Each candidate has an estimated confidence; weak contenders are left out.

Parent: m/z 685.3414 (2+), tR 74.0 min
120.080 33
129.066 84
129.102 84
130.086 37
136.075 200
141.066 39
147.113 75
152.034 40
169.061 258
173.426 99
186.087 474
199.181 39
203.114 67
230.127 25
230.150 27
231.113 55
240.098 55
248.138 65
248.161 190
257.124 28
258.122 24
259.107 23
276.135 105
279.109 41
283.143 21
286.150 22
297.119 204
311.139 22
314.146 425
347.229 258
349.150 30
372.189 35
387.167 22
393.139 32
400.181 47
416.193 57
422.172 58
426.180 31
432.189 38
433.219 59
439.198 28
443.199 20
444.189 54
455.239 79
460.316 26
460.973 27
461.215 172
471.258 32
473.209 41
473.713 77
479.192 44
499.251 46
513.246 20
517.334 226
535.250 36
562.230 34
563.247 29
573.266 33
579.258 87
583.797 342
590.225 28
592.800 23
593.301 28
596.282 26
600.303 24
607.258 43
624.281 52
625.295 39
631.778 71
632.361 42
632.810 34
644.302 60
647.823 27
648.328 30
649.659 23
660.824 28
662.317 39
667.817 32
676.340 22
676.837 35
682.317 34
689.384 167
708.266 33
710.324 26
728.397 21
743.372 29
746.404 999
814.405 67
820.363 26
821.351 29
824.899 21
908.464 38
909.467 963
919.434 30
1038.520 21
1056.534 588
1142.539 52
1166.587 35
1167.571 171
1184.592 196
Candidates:
  GQQFYGGDGIVTK, probability 99%
Chemical formula: C61H92N16O20; Calculated mass: 1368.6674 Da; Precursor error: +0.6 ppm; Bond coverage: 11 of 12; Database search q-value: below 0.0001; Measured neutral mass: 1368.668 Da; Order taken from the database: G1-Q2
Fragment ions: {"120.080": "immonium F", "129.102": "y1-H2O", "130.086": "y1-NH3", "136.075": "immonium Y", "147.113": "y1", "169.061": "b2-NH3", "186.087": "b2", "230.150": "y2-H2O", "248.138": "int. QF-CO", "248.161": "y2", "257.124": "int. QQ", "276.135": "int. QF", "283.143": "int. FY-CO", "286.150": "a3", "297.119": "b3-NH3", "311.139": "int. FY", "314.146": "b3", "347.229": "y3", "393.139": "int. YGGD", "433.219": "a4", "439.198": "int. QFY", "443.199": "b4-H2O", "444.189": "b4-NH3", "455.239": "y9++", "460.316": "y4", "461.215": "b4", "517.334": "y5", "583.797": "y11-H2O++", "592.800": "y11++", "593.301": "y11++ isotope", "596.282": "a5", "624.281": "b5", "632.361": "y6", "647.823": "y12-H2O++", "648.328": "y12-H2O++ isotope", "676.340": "parent-H2O++", "676.837": "parent-H2O++ isotope", "689.384": "y7", "728.397": "y8-H2O", "746.404": "y8", "909.467": "y9", "1038.520": "y10-H2O", "1056.534": "y10", "1166.587": "y11-H2O", "1167.571": "y11-NH3", "1184.592": "y11"}
Probably co-isolated: IIGDGVAVAPEDGR (2+), giving y5 573.266, y6 644.302, y7 743.372, y8 814.405, y12 1142.539

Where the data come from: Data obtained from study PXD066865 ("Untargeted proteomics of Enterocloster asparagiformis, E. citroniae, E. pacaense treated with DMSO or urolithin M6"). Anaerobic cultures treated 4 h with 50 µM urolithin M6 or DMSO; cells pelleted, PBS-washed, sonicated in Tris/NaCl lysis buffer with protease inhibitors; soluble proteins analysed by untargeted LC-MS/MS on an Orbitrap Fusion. Experimental condition: material: cell lysate; treatment: vehicle (DMSO); time: 4 h. The enzyme used for digestion was trypsin. Acquisition instrument: Orbitrap Fusion.